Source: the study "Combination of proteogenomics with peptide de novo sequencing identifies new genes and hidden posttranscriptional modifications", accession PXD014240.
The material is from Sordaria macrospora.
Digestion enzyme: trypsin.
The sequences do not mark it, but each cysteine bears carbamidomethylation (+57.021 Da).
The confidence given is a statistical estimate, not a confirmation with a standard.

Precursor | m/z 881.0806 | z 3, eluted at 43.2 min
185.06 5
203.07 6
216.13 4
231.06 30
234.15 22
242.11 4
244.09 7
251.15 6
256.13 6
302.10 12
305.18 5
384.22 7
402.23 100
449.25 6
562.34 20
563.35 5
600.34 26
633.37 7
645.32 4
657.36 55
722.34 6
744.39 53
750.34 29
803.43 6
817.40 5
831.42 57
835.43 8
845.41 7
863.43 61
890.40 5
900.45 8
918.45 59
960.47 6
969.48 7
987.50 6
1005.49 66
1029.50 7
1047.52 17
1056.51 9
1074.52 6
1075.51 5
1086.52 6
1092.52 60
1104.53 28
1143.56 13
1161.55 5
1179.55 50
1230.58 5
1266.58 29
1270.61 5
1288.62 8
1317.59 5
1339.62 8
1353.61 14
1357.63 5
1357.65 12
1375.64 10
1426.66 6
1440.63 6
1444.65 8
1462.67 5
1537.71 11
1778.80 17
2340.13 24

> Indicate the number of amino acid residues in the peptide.
Peptide length = 28 residues.

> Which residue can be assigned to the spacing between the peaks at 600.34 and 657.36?
The separation is 57.02, consistent with glycine (G) at residue mass 57.02.

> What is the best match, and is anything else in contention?
DDAPTLHLPSGPSSSSSSSSSGPTPASK [near certain]

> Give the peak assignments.
234.15: y2, 305.18: y3, 402.23: y4, 600.34: y6, 657.36: y7, 744.39: y8, 831.42: y9, 918.45: y10, 1005.49: y11, 1092.52: y12, 1179.55: y13, 1266.58: y14, 1353.61: y15, 1537.71: y17, 1778.80: y20, 2340.13: y25, 231.06: b2, 302.10: b3, 750.34: b7, 863.43: b8, 960.47: b9, 1047.52: b10, 1104.53: b11, 1288.62: b13, 1375.64: b14, 1462.67: b15, 216.13: y2-H2O, 384.22: y4-H2O, 900.45: y10-H2O, 845.41: b8-H2O, 1029.50: b10-H2O, 1086.52: b11-H2O, 1270.61: b13-H2O, 1357.65: b14-H2O, 203.07: a2, 835.43: a8, 242.11: internal PSG, 251.15: internal LH, 256.13: internal GPT, 449.25: internal PTLH, 562.34: internal PTLHL

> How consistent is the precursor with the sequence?
Computed m/z 881.0790, giving +1.8 ppm error.

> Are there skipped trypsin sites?
The peptide contains none.

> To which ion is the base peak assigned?
For m/z 402.23, the assignment is y4: the last 4 residues (PASK), charge 1+.

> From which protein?
SAM-dependent MTase RsmB/NOP-type domain-containing protein (SMACR_06719, A0A8S8ZGR4), residues 381 to 408.